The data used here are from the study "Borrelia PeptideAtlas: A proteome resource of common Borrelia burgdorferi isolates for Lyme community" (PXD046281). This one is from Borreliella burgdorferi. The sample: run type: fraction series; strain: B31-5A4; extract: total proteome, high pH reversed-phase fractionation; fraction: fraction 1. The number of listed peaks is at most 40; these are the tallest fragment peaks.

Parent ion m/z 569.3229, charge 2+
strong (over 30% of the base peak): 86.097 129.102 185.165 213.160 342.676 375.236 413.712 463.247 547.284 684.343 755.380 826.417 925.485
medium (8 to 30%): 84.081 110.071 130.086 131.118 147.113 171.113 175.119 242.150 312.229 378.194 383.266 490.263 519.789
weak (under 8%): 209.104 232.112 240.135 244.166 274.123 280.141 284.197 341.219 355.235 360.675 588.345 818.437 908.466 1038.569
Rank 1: VIVAAHGN(+0.98)SLR - confident, 99%
Chemical formula: C49H84N16O15; Calculated monoisotopic mass: 1136.6302 Da; Precursor mass error: +0.9 ppm; Share of listed intensity explained: 89%; Precursor neutral mass: 1136.631 Da
Peak assignments: 86.097 L/I immonium, 110.071 H immonium, 171.113 int(VA), 175.119 y1+, 185.165 a2+, 209.104 int(AH), 213.160 b2+, 242.150 int(VAA), 280.141 int(AAH), 284.197 int(IVA), 312.229 b3+, 342.676 y6++, 355.235 int(IVAA), 375.236 y3+, 378.194 y7++, 383.266 b4+, 413.712 y8++, 463.247 y9++, 490.263 y4+, 519.789 y10++, 547.284 y5+, 684.343 y6+, 755.380 y7+, 826.417 y8+, 908.466 y9-NH3+, 925.485 y9+, 1038.569 y10+